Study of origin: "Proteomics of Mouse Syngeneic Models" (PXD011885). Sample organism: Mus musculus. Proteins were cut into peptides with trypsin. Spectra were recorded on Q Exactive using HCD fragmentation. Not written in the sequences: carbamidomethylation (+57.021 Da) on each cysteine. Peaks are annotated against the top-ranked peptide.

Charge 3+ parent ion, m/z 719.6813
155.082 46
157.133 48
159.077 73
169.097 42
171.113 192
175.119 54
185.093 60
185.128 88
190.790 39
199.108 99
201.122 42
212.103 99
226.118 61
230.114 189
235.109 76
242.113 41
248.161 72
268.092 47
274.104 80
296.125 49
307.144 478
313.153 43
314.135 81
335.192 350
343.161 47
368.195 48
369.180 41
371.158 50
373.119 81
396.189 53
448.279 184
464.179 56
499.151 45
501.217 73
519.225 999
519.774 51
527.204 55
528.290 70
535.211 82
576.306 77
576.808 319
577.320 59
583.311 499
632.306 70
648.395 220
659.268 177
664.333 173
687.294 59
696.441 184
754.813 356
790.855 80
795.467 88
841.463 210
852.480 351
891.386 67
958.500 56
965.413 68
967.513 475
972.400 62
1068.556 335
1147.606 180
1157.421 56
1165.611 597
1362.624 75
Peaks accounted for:
y2 +TK: 248.161
y3 +S: 335.192
y4 +L: 448.279
y6 +TV: 648.395
y7 +F: 795.467
y8 +G: 852.480
y9 +D: 967.513
y10 +T: 1068.556
y11 +P: 1165.611
y11(2+): 583.311
b3 +AAS: 230.114
y11-H2O: 1147.606
b3-H2O: 212.103
b8-H2O: 687.294
int. AS: 159.077
int. TP-CO: 171.113
int. TP: 199.108
int. TV: 201.122
int. SAD: 274.104
int. PTD-H2O: 296.125
int. PTD: 314.135
int. PTDG: 371.158
Leading candidate: AASADSTTEGTPTDGFTVLSTK, 0.99
Modified residues: none | Elemental formula: C90H145N23O38 | Precursor error: +4.6 ppm | Explained intensity: 47% | Protein: Core histone macro-H2A.1 (Macroh2a1, Q9QZQ8) | Residues: 168-189 | Organism: Mus musculus | Observed mass: 2156.022 Da | Residues whose order the peaks leave open: A1-S3, A4-T11, T17-V18, T21-K22